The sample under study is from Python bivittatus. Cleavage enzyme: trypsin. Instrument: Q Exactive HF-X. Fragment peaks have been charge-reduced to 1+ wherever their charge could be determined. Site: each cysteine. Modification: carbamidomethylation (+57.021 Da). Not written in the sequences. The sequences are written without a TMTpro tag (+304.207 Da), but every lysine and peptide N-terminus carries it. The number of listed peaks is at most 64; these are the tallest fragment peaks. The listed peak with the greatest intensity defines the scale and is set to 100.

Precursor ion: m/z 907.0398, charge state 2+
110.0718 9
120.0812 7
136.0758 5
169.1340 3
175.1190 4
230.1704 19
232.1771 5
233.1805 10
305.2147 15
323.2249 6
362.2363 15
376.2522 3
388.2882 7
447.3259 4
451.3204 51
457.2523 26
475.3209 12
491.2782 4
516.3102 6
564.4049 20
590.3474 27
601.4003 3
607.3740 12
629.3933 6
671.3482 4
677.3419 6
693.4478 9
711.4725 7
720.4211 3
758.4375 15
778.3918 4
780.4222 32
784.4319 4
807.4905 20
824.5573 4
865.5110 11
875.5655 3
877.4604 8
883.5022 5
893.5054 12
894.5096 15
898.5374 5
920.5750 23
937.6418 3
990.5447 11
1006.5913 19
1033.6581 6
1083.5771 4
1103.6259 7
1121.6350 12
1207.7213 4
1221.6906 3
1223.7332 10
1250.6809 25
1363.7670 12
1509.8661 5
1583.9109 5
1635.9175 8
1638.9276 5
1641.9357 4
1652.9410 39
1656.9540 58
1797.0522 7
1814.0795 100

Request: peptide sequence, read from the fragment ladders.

With a charge of 2+, the precursor at m/z 907.0398 amounts to 1812.065 Da as a neutral molecule.

y ions: C-terminus first, starting mass water plus a proton (19.018):
y1 451.3204: +432.3026 = K(+304.21)
y2 564.4049: +113.0845 = L/I
y3 693.4478: +129.0429 = E
y4 807.4905: +114.0427 = N
y5 920.5750: +113.0845 = L/I
y6 1033.6581: +113.0831 = L/I
y7 1223.7332: +190.0751 = W(+3.99)
Final y -> MH+: 589.34 = possibly E + R, or V + W, after taking off the terminal +304.21

The b series goes from the N-terminus, and its starting value is a proton (1.007):
b1 362.2363: +361.2290 = G with the terminal +304.21
b2 475.3209: +113.0846 = L/I
b3 590.3474: +115.0265 = D
b4 780.4222: +190.0748 = W(+3.99)
b5 893.5054: +113.0832 = L/I
b6 1006.5913: +113.0859 = L/I

The peptide assignment is GIDW(kyn)ILNEIK, for which the calculated mass is 1812.064 Da. The ladders do not distinguish L from I.

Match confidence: 90%
Marked peaks: tag ion at 305.2147; b1 at 362.2363; a2 at 447.3259; y1 at 451.3204; b2 at 475.3209; y2 at 564.4049; b3 at 590.3474; y3 at 693.4478; b4 at 780.4222; y4 at 807.4905; a5 at 865.5110; b5 at 893.5054; y5 at 920.5750; b6 at 1006.5913; y6 at 1033.6581; y7 at 1223.7332